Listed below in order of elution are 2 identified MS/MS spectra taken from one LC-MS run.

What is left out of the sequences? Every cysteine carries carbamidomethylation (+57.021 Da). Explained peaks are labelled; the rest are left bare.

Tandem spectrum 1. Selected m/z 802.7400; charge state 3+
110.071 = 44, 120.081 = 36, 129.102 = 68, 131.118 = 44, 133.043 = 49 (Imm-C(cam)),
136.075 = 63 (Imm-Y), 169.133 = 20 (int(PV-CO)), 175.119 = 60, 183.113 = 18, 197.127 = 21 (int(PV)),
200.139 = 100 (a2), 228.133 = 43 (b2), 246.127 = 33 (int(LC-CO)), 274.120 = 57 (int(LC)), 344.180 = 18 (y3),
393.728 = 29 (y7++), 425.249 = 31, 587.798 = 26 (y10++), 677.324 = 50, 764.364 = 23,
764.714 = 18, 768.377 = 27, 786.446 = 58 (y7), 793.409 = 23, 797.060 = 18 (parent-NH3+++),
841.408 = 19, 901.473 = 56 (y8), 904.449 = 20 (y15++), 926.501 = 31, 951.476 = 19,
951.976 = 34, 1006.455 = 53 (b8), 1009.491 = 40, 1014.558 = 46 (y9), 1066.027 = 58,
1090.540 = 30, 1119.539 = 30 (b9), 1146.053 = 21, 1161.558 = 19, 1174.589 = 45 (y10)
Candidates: {"NLNEKDYELLCLDGTRKPVE": 0.90}

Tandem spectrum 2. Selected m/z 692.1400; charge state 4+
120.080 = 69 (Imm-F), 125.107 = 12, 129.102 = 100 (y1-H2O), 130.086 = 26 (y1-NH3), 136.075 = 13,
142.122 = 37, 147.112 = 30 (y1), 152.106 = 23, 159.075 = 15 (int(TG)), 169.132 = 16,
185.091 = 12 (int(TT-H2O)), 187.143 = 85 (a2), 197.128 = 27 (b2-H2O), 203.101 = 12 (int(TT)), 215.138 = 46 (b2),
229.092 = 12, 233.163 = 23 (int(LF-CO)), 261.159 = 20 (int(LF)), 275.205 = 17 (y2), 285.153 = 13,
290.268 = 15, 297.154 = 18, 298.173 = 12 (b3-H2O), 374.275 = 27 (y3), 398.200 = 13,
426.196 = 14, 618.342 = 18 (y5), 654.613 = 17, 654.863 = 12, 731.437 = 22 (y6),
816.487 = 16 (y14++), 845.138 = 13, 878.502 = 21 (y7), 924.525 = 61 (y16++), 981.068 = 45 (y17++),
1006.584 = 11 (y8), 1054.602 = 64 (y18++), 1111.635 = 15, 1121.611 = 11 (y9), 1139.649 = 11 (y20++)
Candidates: {"LTTGN[Deamidated]GLFLSEGLKLVDKFLEDVKK": 0.95}

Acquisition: The origin of the sample is Homo sapiens. The study characterises the normal human urinary proteome and endogenous peptidome as a reference for biomarker discovery. Urine from six healthy individuals was separated by ultrafiltration into a protein fraction and an endogenous peptide fraction, which were each fractionated and analysed by LC-MS/MS in duplicate injections. Recorded for this sample: material: urine; clinical group: healthy; extract: protein fraction (ultrafiltration retentate, digested); fraction: fraction 7-9; method: LC-MS/MS, Q Exactive. The data were collected using HCD fragmentation.